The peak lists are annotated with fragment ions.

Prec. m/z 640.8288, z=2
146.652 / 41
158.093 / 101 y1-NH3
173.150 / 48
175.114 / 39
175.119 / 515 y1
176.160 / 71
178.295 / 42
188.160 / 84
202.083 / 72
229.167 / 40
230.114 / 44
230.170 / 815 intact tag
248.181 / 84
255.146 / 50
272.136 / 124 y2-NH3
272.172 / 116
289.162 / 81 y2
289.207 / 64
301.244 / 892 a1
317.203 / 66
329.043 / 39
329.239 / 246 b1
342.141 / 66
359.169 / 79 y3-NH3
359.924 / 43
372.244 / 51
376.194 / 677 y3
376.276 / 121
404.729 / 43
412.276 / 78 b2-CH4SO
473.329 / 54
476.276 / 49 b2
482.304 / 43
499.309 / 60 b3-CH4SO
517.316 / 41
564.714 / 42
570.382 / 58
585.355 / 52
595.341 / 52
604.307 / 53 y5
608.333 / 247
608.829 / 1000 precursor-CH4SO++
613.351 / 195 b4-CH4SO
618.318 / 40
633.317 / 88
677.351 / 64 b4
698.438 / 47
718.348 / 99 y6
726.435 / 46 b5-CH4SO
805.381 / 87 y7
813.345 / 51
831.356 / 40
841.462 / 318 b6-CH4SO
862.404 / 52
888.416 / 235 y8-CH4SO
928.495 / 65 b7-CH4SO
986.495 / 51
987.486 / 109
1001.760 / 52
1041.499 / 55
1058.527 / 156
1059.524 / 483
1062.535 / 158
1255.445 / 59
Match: [TMT6plex]-VM[Oxidation]SNLDSNR
ID confidence: confident
Modifications: a TMT 6/10/11-plex tag on the N-terminus and oxidation on M2
Elemental formula: C48[13C]4H90N15[15N]O19S
Mass error: +2.9 ppm
Explained intensity: 64%
Bonds covered: 7 of 8
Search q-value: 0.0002
Protein: Protein S100-A4 (S100a4, P07091)
Location: 58-66
Precursor neutral mass: 1279.643 Da
Order not shown by the fragments: L5-D6

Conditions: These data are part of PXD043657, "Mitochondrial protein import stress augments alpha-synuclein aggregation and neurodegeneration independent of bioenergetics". Organism(s): Mus musculus. Sample conditions: material: spinal cord, Triton X-100 insoluble fraction; extract: 0.5% Triton X-100 insoluble fraction. The proteins were cleaved with trypsin. The mass spectrometer was Orbitrap Fusion Lumos.